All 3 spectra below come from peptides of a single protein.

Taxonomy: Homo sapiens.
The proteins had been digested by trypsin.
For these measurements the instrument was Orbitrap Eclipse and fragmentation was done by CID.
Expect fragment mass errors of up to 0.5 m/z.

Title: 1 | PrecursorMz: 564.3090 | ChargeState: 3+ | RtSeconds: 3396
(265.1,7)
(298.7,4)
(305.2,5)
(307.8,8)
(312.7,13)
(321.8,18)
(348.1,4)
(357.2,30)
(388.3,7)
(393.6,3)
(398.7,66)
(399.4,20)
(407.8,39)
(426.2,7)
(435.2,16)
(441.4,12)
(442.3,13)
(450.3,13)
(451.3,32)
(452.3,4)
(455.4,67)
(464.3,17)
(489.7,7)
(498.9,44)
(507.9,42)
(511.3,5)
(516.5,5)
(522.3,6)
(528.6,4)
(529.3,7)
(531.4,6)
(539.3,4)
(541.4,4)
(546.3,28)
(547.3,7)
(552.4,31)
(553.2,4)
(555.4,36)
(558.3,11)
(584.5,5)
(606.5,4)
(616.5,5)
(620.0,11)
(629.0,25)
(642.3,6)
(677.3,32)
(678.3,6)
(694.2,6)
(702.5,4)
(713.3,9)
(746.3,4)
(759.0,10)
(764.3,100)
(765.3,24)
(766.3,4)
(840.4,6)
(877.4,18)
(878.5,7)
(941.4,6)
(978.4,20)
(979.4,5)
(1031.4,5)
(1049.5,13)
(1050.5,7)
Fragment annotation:
- 435.2: y3 +MER
- 677.3: y5 +LE
- 764.3: y6 +S
- 877.4: y7 +I
- 978.4: y8 +T
- 489.7: y8 2+
- 1049.5: y9 +A
- 442.3: b1 +[+304.2071]-H
- 529.3: b2 +S
- 265.1: b2 2+
- 642.3: b3 +L
- 321.8: b3 2+
- 713.3: b4 +A
- 357.2: b4 2+
- 407.8: b5 2+ +T
- 464.3: b6 2+ +I
- 507.9: b7 2+ +S
- 629.0: b9 2+ +LE
- 759.0: b11 2+ +ME
- 746.3: y6-H2O
- 1031.4: y9-H2O
- 511.3: b2-H2O
- 455.4: b6-H2O 2+
- 498.9: b7-H2O 2+
- 555.4: b8-H2O 2+
- 620.0: b9-H2O 2+
- 558.3: parent-H2O 3+
- 678.3: y5 isotope
- 765.3: y6 isotope
- 878.5: y7 isotope
- 979.4: y8 isotope
- 1050.5: y9 isotope
Ranking: {"[+304.2071]-HSLATISLEMER": "confident"}

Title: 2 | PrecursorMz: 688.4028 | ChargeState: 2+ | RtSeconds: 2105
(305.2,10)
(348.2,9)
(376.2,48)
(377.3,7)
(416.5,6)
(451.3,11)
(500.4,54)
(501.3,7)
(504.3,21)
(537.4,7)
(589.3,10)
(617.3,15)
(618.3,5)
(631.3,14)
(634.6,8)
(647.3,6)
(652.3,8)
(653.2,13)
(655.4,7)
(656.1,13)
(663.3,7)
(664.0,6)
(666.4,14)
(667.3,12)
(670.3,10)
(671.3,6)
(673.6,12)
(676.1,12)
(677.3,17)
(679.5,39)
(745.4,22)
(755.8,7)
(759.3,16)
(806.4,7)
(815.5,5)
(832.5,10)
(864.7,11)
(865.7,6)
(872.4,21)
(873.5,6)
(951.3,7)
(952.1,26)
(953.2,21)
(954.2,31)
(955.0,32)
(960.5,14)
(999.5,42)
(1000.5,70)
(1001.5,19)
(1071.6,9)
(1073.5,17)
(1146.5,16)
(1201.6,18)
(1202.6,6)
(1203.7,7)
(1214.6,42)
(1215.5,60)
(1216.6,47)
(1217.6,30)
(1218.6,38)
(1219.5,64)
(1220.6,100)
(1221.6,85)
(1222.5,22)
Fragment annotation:
- 631.3: y5
- 759.3: y6 +Q
- 872.4: y7 +L
- 1000.5: y8 +Q
- 376.2: b1 +[+304.2071]-A
- 504.3: b2 +Q
- 617.3: b3 +L
- 745.4: b4 +Q
- 832.5: b5 +S
- 960.5: b6 +Q
- 1073.5: b7 +L
- 1201.6: b8 +Q
- 815.5: b5-NH3
- 348.2: a1
- 589.3: a3
- 679.5: parent-H2O 2+
- 377.3: b1 isotope
- 618.3: b3 isotope
- 873.5: y7 isotope
- 1001.5: y8 isotope
- 1202.6: b8 isotope
Ranking: {"[+304.2071]-AQLQSQLQR": "confident"}

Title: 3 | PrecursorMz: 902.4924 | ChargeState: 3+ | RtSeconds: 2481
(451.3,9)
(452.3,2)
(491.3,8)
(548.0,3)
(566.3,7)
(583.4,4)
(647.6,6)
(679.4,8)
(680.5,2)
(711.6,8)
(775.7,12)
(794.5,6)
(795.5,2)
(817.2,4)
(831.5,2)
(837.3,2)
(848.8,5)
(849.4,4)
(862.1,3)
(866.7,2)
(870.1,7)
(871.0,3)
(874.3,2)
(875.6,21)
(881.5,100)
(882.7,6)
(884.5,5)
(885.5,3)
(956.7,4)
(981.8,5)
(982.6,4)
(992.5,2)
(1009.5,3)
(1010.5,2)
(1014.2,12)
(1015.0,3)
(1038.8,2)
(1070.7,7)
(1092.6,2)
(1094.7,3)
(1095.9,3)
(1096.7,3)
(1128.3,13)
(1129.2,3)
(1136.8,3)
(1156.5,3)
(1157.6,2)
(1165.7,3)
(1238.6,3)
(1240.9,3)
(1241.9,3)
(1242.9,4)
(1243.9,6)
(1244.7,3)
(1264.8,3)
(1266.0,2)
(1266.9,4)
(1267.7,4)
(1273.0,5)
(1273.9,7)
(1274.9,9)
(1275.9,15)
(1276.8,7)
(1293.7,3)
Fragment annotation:
- 451.3: y1 +K[+304.2071]
- 566.3: y2 +D
- 679.4: y3 +L
- 794.5: y4 +D
- 881.5: y5 +S
- 1009.5: y6 +Q
- 1156.5: y7 +M[+15.9949]
- 866.7: b2 +[+304.2071]-EK[+304.2071]
- 491.3: b3 2+ +D
- 1094.7: b4 +L
- 1165.7: b5 +A
- 1293.7: b6 +Q
- 711.6: b7 2+ +Q
- 775.7: b8 2+ +Q
- 956.7: b11 2+ +M[+15.9949]QS
- 1014.2: b12 2+ +D
- 1070.7: b13 2+ +L
- 1128.3: b14 2+ +D
- 1275.9: b6-H2O
- 452.3: y1 isotope
- 680.5: y3 isotope
- 795.5: y4 isotope
- 1010.5: y6 isotope
- 1157.6: y7 isotope
Ranking: {"[+304.2071]-EK[+304.2071]DLAQQQM[+15.9949]QSDLDK[+304.2071]": "confident"}

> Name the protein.
Rootletin (CROCC, Q5TZA2).